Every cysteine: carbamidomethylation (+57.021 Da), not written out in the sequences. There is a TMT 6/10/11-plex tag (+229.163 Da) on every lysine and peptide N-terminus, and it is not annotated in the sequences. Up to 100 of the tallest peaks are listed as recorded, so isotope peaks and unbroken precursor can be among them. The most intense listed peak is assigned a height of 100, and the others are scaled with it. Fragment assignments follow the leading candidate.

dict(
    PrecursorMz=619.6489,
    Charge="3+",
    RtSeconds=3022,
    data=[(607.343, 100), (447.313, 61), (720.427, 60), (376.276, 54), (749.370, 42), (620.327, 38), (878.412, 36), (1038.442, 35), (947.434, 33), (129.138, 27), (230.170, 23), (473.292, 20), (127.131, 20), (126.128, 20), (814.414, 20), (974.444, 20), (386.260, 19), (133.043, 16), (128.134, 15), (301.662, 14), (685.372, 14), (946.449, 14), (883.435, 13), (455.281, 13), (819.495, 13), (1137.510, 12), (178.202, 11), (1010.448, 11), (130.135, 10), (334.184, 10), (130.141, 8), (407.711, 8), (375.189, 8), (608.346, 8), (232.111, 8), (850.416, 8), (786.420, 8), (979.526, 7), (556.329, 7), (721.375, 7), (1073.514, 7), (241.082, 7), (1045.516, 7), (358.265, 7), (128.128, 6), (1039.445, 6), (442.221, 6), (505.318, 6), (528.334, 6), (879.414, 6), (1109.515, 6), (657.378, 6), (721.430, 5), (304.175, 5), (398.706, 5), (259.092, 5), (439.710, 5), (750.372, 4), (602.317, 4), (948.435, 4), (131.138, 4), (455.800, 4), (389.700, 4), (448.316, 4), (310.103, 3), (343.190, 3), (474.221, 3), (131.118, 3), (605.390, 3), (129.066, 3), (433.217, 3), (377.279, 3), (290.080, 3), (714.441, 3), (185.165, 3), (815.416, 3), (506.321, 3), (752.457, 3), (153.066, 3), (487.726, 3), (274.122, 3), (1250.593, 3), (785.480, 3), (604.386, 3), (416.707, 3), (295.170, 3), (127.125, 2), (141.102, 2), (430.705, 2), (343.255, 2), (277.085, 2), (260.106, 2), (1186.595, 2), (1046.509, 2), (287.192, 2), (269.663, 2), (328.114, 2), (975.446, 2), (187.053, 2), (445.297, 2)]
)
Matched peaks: 376.276 = y1, 447.313 = y2, 607.343 = y3, 304.175 = y3++, 720.427 = y4, 819.495 = y5, 979.526 = y6, 287.192 = b1, 386.260 = b2, 473.292 = b3, 749.370 = b5, 878.412 = b6, 1038.442 = b7, 1137.510 = b8, 1250.593 = b9, 455.281 = b3-H2O, 556.329 = b4-CH4SO, 602.317 = b4-H2O, 685.372 = b5-CH4SO, 814.414 = b6-CH4SO, 974.444 = b7-CH4SO, 1073.514 = b8-CH4SO, 1186.595 = b9-CH4SO, 358.265 = a2, 445.297 = a3, 721.375 = a5, 850.416 = a6, 1010.448 = a7, 1109.515 = a8, 232.111 = int(CV-CO), 241.082 = int(EE-H2O), 259.092 = int(EE), 260.106 = int(CV), 274.122 = int(LC), 277.085 = int(M[+15.9949]E), 290.080 = int(EC), 133.043 = Imm-C(cam), 230.170 = tag ion, 126.128 = reporter, 127.125 = reporter, 127.131 = reporter, 128.128 = reporter, 128.134 = reporter, 129.138 = reporter, 130.135 = reporter, 130.141 = reporter, 131.138 = reporter, 377.279 = y1 M+1, 448.316 = y2 M+1, 608.346 = y3 M+1, 721.430 = y4 M+1, 750.372 = b5 M+1, 815.416 = b6-CH4SO M+1, 879.414 = b6 M+1, 975.446 = b7-CH4SO M+1, 1039.445 = b7 M+1
First choice: GVSM[+15.9949]EECVLCAK
Certainty: 0.99
Also possible: none
Molecular formula: C71[13C]8H135N17[15N]2O25S3; Precursor mass error: +0.1 ppm; Source protein: Formimidoyltransferase-cyclodeaminase (Ftcd, Q91XD4); Location: 98-109; Protein's organism: Mus musculus; Measured neutral mass: 1855.925 Da; Order not shown by the fragments: M4-E5

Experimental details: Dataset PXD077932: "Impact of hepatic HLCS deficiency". Origin (species): Mus musculus. The sample: run type: fraction series; material: liver; genotype: Hlcs floxed; time: 24 h fasted; tmt mix: eGFP-injected control and iCre-injected Hlcs liver knockout; fraction: 14. The peptides result from digestion with trypsin. Fragmentation: HCD; instrument: Orbitrap Fusion Lumos.